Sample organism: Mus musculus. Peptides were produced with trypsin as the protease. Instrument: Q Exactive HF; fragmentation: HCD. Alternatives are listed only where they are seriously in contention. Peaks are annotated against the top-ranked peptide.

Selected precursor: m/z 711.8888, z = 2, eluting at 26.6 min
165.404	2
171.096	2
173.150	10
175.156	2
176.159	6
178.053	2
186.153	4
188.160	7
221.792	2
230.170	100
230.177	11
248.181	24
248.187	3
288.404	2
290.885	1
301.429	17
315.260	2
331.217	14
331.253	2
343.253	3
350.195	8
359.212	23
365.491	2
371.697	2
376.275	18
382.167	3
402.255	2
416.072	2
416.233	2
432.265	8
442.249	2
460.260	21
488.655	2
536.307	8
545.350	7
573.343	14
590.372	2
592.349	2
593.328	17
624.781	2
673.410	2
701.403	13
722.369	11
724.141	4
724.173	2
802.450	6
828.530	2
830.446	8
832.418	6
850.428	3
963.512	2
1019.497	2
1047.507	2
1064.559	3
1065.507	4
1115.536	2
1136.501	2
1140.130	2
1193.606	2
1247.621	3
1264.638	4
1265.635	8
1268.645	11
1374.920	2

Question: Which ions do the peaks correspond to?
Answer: 376.275 is y1, 536.307 is y2, 593.328 is y3, 722.369 is y4, 850.428 is y5, 963.512 is y6, 1064.559 is y7, 359.212 is b1, 460.260 is b2, 573.343 is b3, 701.403 is b4, 830.446 is b5, 832.418 is y5-18, 442.249 is b2-18, 331.217 is a1, 432.265 is a2, 545.350 is a3, 673.410 is a4, 802.450 is a5, 230.170 is intact tag

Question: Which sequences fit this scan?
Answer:
1. (tmt)-ETLQEGC(cam)K(tmt) - 0.99

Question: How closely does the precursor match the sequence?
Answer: m/z (calc) = 711.8868; error = +2.8 ppm.

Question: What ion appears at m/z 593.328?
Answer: What appears at m/z 593.328 is y3, namely the last 3 residues (GCK), charge 1+.

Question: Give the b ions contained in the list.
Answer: b1, b2, b3, b4 and b5.